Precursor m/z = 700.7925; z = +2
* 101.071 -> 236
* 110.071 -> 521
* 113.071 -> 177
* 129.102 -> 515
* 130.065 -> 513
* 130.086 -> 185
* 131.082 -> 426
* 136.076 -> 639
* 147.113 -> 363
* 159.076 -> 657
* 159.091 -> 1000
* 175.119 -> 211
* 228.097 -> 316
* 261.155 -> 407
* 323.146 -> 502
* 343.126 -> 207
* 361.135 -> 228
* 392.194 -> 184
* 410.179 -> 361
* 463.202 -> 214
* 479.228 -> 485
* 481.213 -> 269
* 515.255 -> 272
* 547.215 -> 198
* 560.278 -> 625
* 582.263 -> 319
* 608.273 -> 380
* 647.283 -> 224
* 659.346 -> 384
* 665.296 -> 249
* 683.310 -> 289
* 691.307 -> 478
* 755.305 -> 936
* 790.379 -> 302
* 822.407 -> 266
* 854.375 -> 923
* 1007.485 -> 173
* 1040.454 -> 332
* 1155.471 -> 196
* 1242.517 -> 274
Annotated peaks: imm(W) at 159.091 | y6 at 755.305 | y7 at 854.375 | b2 at 159.076 | y1-18 at 129.102 | y4 at 479.228 | y6-64 at 691.307 | a2 at 131.082 | y2 at 261.155 | y5 at 608.273 | y1 at 147.113 | y8 at 1040.454 | b3-18 at 228.097 | y7-64 at 790.379 | y10 at 1242.517 | b4 at 361.135 | b4-18 at 343.126 | b5 at 547.215 | y9 at 1155.471 | y1-17 at 130.086 | y3 at 392.194
Proposed peptide: ASSDWVM(ox)ESMNK (prob. 0.99)
PTMs: oxidation on M7 | Elemental formula: C57H89N15O22S2 | Precursor error: -3.1 ppm | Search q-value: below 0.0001 | Measured neutral mass: 1399.570 Da

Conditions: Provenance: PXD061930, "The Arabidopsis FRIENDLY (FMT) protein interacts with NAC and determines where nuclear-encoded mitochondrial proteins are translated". The specimen is from Arabidopsis thaliana. The sample: material: seedlings; time: 8 days growth, 6 h biotin labelling; medium: liquid medium; extract: streptavidin-purified biotinylated proteins, on-bead trypsin digest. The digest was prepared with trypsin. Which instrument? Q Exactive Plus.